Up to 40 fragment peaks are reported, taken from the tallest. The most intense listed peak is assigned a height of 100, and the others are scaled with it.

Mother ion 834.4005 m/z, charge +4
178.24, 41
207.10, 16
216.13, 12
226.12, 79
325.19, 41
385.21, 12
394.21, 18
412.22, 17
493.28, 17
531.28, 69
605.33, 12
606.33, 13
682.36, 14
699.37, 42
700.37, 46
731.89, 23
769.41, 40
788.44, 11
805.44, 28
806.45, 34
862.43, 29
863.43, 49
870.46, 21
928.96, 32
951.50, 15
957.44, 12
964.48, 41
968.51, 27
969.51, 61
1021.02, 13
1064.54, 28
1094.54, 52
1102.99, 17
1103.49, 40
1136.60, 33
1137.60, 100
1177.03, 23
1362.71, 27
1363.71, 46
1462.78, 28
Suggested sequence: IDKTDYMVGSYGPRAEEYEFLTPVEEAPK
Certainty: possible
Measured neutral mass: 3333.573 Da
Assignments: y7 at 769.41, b19++ 13C at 1103.49, y8 at 870.46, b19++ at 1102.99, y7++ at 385.21

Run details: Organism: Homo sapiens. Recorded for this sample: material: post mortem brain cortex. Proteins were subjected to digestion with trypsin. Tandem mass spectra were obtained on Orbitrap Fusion Lumos by means of HCD fragmentation.